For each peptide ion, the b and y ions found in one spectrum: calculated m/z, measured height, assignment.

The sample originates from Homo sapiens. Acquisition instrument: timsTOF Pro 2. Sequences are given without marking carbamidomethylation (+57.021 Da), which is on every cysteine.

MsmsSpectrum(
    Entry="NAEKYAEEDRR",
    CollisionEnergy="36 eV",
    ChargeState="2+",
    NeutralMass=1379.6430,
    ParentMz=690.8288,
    mz=[315.130,331.220,443.225,446.247,606.288,704.332,806.368,938.433,1050.438,1066.528,1195.570,1206.539],
    relInt=[343,765,484,156,375,999,671,765,562,968,890,234],
    annotation=["b3","y2","b4","y3","b5","y5","b7","y7","b9","y8","y9","b10"]
)

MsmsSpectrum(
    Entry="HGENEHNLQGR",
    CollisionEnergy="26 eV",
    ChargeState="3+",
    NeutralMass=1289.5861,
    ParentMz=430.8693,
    mz=[352.641,360.199,409.662,438.173,473.283,567.216,587.326,724.385],
    relInt=[638,666,430,971,999,985,916,333],
    annotation=["b6(2+)","y3","b7(2+)","b4","y4","b5","y5","y6"]
)

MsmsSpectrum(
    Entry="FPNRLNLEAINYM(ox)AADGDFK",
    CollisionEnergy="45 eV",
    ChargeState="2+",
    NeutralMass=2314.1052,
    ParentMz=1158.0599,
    mz=[294.181,409.208,466.230,515.273,723.331,855.484,984.526,1055.563,1147.472,1168.647,1282.690],
    relInt=[305,999,609,256,670,122,341,280,280,146,329],
    annotation=["y2","y3","y4","b4","y7","b7","b8","b9","y10","b10","b11"]
)

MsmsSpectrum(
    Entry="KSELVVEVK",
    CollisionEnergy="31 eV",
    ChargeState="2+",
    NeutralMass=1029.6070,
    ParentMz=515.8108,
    mz=[216.134,246.181,345.177,375.224,458.261,474.292,557.329,573.361,656.398,686.445,785.440,815.487,884.509,902.519],
    relInt=[349,462,314,509,603,550,999,408,659,324,399,509,166,908],
    annotation=["b2","y2","b3","y3","b4","y4","b5","y5","b6","y6","b7","y7","b8","y8"]
)

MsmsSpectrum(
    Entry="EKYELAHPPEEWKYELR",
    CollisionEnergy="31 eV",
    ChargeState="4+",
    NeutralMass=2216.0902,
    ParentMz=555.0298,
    mz=[288.203,417.246,512.267,550.251,576.788,580.309,625.314,673.841,708.404,742.370,755.354,871.431,894.483,1023.526,1346.674],
    relInt=[130,169,726,506,882,480,843,428,999,661,156,623,493,143,376],
    annotation=["y2","y3","y7(2+)","b4","y8(2+)","y4","y9(2+)","y10(2+)","y5","y11(2+)","b12(2+)","b7","y6","y7","y10"]
)

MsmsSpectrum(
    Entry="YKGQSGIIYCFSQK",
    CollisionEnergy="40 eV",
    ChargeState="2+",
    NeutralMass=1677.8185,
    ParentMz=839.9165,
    mz=[292.166,362.203,509.272,564.278,621.299,669.302,734.383,832.366,847.467,945.450,1010.531,1115.555,1170.561,1202.587,1317.630,1387.667],
    relInt=[999,944,545,799,454,726,745,490,509,418,381,381,618,599,182,745],
    annotation=["b2","y3","y4","b5","b6","y5","b7","y6","b8","y7","b9","y9","b10","y10","b11","y12"]
)

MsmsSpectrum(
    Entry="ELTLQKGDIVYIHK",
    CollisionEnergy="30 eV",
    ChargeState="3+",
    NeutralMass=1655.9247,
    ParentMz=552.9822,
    mz=[284.172,330.197,397.256,444.253,536.811,549.314,560.319,600.840,657.382,659.388,707.906,772.472,885.468,944.520,1072.615,1200.674],
    relInt=[999,206,198,330,314,272,669,578,231,182,429,182,99,83,173,190],
    annotation=["y2","y5(2+)","y3","y7(2+)","y9(2+)","b10(2+)","y4","y10(2+)","y11(2+)","y5","y12(2+)","y6","b8","y8","y9","y10"]
)